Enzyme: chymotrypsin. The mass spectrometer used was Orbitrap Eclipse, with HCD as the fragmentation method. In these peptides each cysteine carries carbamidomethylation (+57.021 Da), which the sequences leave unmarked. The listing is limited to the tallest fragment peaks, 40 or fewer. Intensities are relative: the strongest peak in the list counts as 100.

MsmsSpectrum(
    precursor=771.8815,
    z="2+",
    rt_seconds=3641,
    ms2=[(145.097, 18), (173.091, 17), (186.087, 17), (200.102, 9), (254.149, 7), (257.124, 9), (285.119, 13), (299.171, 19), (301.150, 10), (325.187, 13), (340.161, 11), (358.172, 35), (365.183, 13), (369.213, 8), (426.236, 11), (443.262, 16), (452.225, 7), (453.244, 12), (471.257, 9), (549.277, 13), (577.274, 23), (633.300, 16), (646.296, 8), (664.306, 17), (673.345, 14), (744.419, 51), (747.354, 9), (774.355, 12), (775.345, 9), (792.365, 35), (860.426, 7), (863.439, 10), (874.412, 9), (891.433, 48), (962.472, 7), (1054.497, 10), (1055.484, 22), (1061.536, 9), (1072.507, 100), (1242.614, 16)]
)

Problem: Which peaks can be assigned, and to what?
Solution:
633.300 y5
860.426 y7
1072.507 y9
1242.614 y11
173.091 b2
301.150 b3
358.172 b4
471.257 b5
1054.497 y9-H2O
1055.484 y9-NH3
340.161 b4-H2O
453.244 b5-H2O
145.097 a2
443.262 a5
186.087 int QG
200.102 int AQ
257.124 int AQG
299.171 int QGL
452.225 int LNHS
577.274 int PDLNH
664.306 int PDLNHS

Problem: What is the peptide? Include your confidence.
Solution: TAQGLPDLNHSQVY
Match confidence: 99%

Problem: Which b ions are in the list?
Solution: b2, b3, b4 and b5.

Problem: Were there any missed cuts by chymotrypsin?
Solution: Count: 1. Location: after L8.